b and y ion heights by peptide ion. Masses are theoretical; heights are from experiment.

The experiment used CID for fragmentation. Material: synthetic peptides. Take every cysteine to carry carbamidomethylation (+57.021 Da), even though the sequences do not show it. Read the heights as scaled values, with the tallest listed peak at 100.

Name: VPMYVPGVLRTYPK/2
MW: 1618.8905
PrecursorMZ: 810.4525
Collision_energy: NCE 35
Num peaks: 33
244.166 2 y(2)
328.169 1 b(3)
407.229 1 y(3)
467.279 1 y(8)^2+
491.232 25 b(4)
508.277 1 y(4)
515.806 5 y(9)^2+
556.818 1 b(10)^2+
565.340 2 y(10)^2+
590.301 19 b(5)
607.342 1 b(11)^2+
646.872 5 y(11)^2+
664.378 3 y(5)
687.353 1 b(6)
688.873 2 b(12)^2+
712.392 5 y(12)^2+
737.400 2 b(13)^2+
744.375 4 b(7)
760.918 23 y(13)^2+
777.462 9 y(6)
843.443 2 b(8)
876.530 1 y(7)
933.552 3 y(8)
956.527 1 b(9)
1030.604 100 y(9)
1112.629 2 b(10)
1129.673 11 y(10)
1213.676 1 b(11)
1292.736 4 y(11)
1376.740 11 b(12)
1423.777 3 y(12)
1473.792 1 b(13)
1520.829 1 y(13)

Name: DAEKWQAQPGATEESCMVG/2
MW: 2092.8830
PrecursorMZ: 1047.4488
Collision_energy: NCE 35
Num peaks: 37
306.148 1 y(3)
316.114 1 b(3)
444.209 2 b(4)
466.179 1 y(4)
553.211 1 y(5)
556.262 1 b(10)^2+
591.781 1 b(11)^2+
630.288 3 b(5)
642.304 7 b(12)^2+
682.253 1 y(6)
758.347 10 b(6)
771.347 4 b(14)^2+
811.296 4 y(7)
829.384 15 b(7)
889.895 4 y(16)^2+
894.878 2 b(16)^2+
912.344 7 y(8)
954.417 22 y(17)^2+
957.442 80 b(8)
960.399 13 b(17)^2+
983.381 13 y(9)
989.935 10 y(18)^2+
1009.933 38 b(18)^2+
1054.495 1 b(9)
1111.517 1 b(10)
1137.455 100 y(11)
1182.554 10 b(11)
1265.514 14 y(12)
1283.601 4 b(12)
1336.551 8 y(13)
1412.644 3 b(13)
1464.609 3 y(14)
1541.687 3 b(14)
1628.719 1 b(15)
1650.689 2 y(15)
1788.749 1 b(16)
1919.790 1 b(17)

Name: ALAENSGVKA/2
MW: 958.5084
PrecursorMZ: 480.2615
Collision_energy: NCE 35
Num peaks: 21
185.128 23 b(2)
218.150 25 y(2)
231.140 1 y(5)^2+
256.166 6 b(3)
288.161 1 y(6)^2+
317.218 2 y(3)
374.240 4 y(4)
385.208 7 b(4)
388.201 18 y(8)^2+
435.738 23 b(9)^2+
444.743 14 y(9)^2+
461.272 6 y(5)
499.251 3 b(5)
575.315 10 y(6)
586.283 2 b(6)
643.305 1 b(7)
704.357 19 y(7)
742.373 39 b(8)
775.394 100 y(8)
870.468 1 b(9)
888.479 1 y(9)

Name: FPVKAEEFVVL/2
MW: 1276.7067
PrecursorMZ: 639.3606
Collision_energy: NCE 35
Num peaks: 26
231.170 13 y(2)
245.128 1 b(2)
272.168 1 b(5)^2+
330.239 2 y(3)
336.689 1 b(6)^2+
344.197 4 b(3)
401.211 1 b(7)^2+
472.292 7 b(4)
474.745 6 b(8)^2+
477.307 3 y(4)
517.300 1 y(9)^2+
524.279 75 b(9)^2+
543.329 2 b(5)
565.826 3 y(10)^2+
573.813 100 b(10)^2+
606.350 1 y(5)
672.372 6 b(6)
735.392 1 y(6)
801.414 6 b(7)
806.429 1 y(7)
934.524 2 y(8)
948.483 9 b(8)
1033.593 2 y(9)
1047.551 67 b(9)
1130.646 1 y(10)
1146.619 4 b(10)

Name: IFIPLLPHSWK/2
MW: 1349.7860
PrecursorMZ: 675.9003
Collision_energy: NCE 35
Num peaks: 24
261.160 26 b(2)
333.192 1 y(2)
374.244 12 b(3)
384.214 1 y(6)^2+
420.224 1 y(3)
440.756 1 y(7)^2+
466.292 1 b(8)^2+
471.297 1 b(4)
489.282 31 y(8)^2+
545.824 32 y(9)^2+
557.283 1 y(4)
584.381 4 b(5)
619.358 2 y(10)^2+
654.336 13 y(5)
697.465 6 b(6)
767.420 4 y(6)
794.517 1 b(7)
880.504 3 y(7)
931.576 1 b(8)
977.557 100 y(8)
1018.608 1 b(9)
1090.641 7 y(9)
1204.688 1 b(10)
1237.709 1 y(10)

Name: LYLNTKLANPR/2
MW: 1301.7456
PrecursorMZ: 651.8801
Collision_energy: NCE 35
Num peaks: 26
272.172 17 y(2)
277.155 26 b(2)
367.216 1 b(6)^2+
386.215 21 y(3)
390.239 8 b(3)
400.243 4 y(7)^2+
457.252 70 y(4)
457.264 70 y(8)^2+
459.276 3 b(8)^2+
504.282 7 b(4)
513.806 100 y(9)^2+
516.298 1 b(9)^2+
564.824 1 b(10)^2+
570.336 88 y(5)
595.338 43 y(10)^2+
605.329 8 b(5)
698.431 45 y(6)
733.424 12 b(6)
799.478 43 y(7)
846.508 27 b(7)
913.521 48 y(8)
917.545 17 b(8)
1026.605 32 y(9)
1031.588 18 b(9)
1128.641 5 b(10)
1189.669 1 y(10)

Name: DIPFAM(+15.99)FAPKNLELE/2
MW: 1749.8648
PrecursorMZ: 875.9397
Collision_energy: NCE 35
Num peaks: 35
261.145 2 y(2)
326.171 1 b(3)
390.187 1 y(3)
457.253 1 y(8)^2+
473.239 1 b(4)
503.271 1 y(4)
530.787 1 y(9)^2+
544.277 1 b(5)
567.786 1 b(10)^2+
604.305 1 y(10)^2+
617.314 2 y(5)
624.808 1 b(11)^2+
639.824 1 y(11)^2+
681.350 14 b(12)^2+
691.312 2 b(6)
745.409 1 y(6)
745.871 18 b(13)^2+
761.884 100 y(13)^2+
802.413 33 b(14)^2+
818.426 2 y(14)^2+
838.380 4 b(7)
842.462 30 y(7)
909.417 14 b(8)
913.499 8 y(8)
1006.470 1 b(9)
1060.567 5 y(9)
1134.565 1 b(10)
1207.603 3 y(10)
1248.608 1 b(11)
1278.640 2 y(11)
1361.692 3 b(12)
1425.708 1 y(12)
1490.735 9 b(13)
1522.761 1 y(13)
1603.819 1 b(14)

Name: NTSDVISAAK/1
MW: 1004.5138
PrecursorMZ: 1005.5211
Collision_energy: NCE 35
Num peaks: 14
289.187 4 y(3)
303.130 1 b(3)
376.219 77 y(4)
418.157 17 b(4)
489.303 77 y(5)
517.225 32 b(5)
588.372 100 y(6)
630.309 32 b(6)
703.398 25 y(7)
717.341 20 b(7)
788.378 29 b(8)
790.430 33 y(8)
859.416 40 b(9)
891.478 20 y(9)

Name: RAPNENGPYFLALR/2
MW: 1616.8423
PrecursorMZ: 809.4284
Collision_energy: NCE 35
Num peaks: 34
228.146 3 b(2)
288.203 8 y(2)
325.198 5 b(3)
359.240 14 y(3)
370.178 7 b(7)^2+
439.241 13 b(4)
440.258 16 y(7)^2+
472.324 16 y(4)
500.236 11 b(9)^2+
568.284 86 b(5)
573.770 29 b(10)^2+
590.311 48 y(10)^2+
619.393 25 y(5)
630.312 27 b(11)^2+
647.333 10 y(11)^2+
682.327 43 b(6)
695.859 55 y(12)^2+
722.373 32 b(13)^2+
731.378 15 y(13)^2+
739.348 30 b(7)
782.456 93 y(6)
836.401 23 b(8)
879.509 22 y(7)
936.530 35 y(8)
999.464 35 b(9)
1050.573 100 y(9)
1146.533 38 b(10)
1179.616 16 y(10)
1259.617 36 b(11)
1293.659 3 y(11)
1330.654 35 b(12)
1390.711 55 y(12)
1443.738 62 b(13)
1461.749 43 y(13)